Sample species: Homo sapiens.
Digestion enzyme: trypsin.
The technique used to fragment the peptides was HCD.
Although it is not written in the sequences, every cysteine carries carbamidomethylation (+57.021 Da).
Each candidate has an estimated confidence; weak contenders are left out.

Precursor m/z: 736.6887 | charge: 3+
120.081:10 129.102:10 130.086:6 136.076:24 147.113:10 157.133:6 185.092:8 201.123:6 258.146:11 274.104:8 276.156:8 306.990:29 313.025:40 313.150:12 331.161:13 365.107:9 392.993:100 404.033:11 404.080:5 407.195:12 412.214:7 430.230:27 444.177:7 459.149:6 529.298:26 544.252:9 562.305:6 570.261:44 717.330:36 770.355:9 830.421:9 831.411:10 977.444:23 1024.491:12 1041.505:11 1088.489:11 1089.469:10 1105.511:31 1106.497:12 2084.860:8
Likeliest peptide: TTQVVSADSTIQM(ox)LFYMEK
ID confidence: 99%
Mods: oxidation on M13 | Monoisotopic mass: 2207.0490 Da | Precursor error: -2.1 ppm | Share of listed intensity explained: 56% | Bonds covered: 11 of 18 | From protein: Intraflagellar transport protein 140 homolog (IFT140, Q96RY7) | Residues: 223-241 | Species: Homo sapiens | Precursor neutral mass: 2207.044 Da | Stretches of unproven order: T1-Q3, S6-I11
Assignments: {"imm. F": 120.081, "y1-H2O": 129.102, "y1-NH3": 130.086, "imm. Y": 136.076, "y1": 147.113, "b2-H2O": 185.092, "y2-H2O": 258.146, "internal-SAD": 274.104, "y2": 276.156, "b3-H2O": 313.150, "b3": 331.161, "y3": 407.195, "b4-H2O": 412.214, "b4": 430.230, "b5": 529.298, "y8-H2O 2+": 544.252, "y4": 570.261, "y5": 717.330, "y6": 830.421, "y7": 977.444, "y8-CH4SO": 1041.505, "y8-NH3": 1088.489, "y8": 1105.511}